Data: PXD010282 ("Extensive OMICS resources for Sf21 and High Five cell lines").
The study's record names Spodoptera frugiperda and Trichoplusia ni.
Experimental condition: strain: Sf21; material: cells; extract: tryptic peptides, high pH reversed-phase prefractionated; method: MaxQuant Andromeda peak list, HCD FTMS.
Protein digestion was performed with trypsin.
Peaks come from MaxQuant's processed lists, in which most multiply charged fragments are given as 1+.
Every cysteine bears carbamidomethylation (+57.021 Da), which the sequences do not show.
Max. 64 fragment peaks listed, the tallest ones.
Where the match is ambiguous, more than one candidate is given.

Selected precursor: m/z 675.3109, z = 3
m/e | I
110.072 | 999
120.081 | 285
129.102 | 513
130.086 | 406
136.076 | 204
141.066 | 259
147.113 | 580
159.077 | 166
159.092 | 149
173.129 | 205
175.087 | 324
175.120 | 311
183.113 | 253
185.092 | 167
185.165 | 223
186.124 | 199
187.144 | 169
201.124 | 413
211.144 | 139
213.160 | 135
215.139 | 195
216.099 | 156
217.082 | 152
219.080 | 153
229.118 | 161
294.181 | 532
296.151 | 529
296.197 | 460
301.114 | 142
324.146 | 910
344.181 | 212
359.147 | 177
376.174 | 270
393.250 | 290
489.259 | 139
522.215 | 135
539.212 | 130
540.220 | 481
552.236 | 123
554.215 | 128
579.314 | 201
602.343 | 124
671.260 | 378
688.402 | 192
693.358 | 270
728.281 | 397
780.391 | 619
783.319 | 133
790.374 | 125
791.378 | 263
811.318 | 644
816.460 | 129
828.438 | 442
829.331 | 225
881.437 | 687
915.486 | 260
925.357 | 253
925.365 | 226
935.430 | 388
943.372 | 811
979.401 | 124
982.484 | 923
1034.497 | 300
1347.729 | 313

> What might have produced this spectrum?
1. HWSEMGTNVTTSNGEVFK (99%)

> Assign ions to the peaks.
mz,ion
110.072,immonium H
120.081,immonium F
129.102,y1-18
130.086,y1-17
141.066,int(GT-18)
147.113,y1
159.077,int(GT)
159.092,immonium W
173.129,int(VT-28)
183.113,int(VT-18)
201.124,int(VT)
216.099,int(TN)
217.082,int(SE)
229.118,int(EV)
294.181,y2
296.151,a2
301.114,int(NGE)
324.146,b2
393.250,y3
522.215,b4-18
540.220,b4
579.314,y5
671.260,b5
693.358,y6
728.281,b6
780.391,y7
811.318,b7-18
829.331,b7
881.437,y8
925.365,b8-18
943.372,b8
982.484,y9

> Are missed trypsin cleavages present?
Zero.